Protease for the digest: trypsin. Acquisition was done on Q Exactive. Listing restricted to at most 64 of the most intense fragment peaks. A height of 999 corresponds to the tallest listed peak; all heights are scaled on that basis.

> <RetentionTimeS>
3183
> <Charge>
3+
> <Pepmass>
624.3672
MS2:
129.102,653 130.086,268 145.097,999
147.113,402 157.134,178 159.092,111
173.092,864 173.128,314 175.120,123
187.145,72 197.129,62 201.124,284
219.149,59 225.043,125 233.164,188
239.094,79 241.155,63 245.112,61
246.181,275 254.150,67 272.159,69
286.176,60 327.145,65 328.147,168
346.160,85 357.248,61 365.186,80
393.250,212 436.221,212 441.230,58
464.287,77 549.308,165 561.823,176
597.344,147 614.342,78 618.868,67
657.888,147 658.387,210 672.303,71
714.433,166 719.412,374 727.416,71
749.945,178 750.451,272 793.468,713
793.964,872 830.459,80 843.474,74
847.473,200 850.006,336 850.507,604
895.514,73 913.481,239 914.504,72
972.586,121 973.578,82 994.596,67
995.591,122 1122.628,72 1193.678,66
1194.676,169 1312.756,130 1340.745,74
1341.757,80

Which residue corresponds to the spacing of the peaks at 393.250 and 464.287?
Delta = 71.037; match: alanine (A) (residue mass 71.037).

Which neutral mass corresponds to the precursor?
That works out to 1870.080 Da: (m/z − 1.00728) × 3.

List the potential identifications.
TAISALWRPALVQAFVK
Conf.: 99%

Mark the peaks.
y1-H2O at 129.102; y1-NH3 at 130.086; a2 at 145.097; y1 at 147.113; Imm-W at 159.092; b2 at 173.092; y3++ at 197.129; y2 at 246.181; int. AIS-H2O at 254.150; int. AIS at 272.159; b3 at 286.176; y3 at 393.250; y4 at 464.287; y11++ at 657.888; y11++ iso1 at 658.387; y12++ at 714.433; y13++ at 749.945; y13++ iso1 at 750.451; y14++ at 793.468; y14++ iso1 at 793.964; y15++ at 850.006; y15++ iso1 at 850.507; y9 at 972.586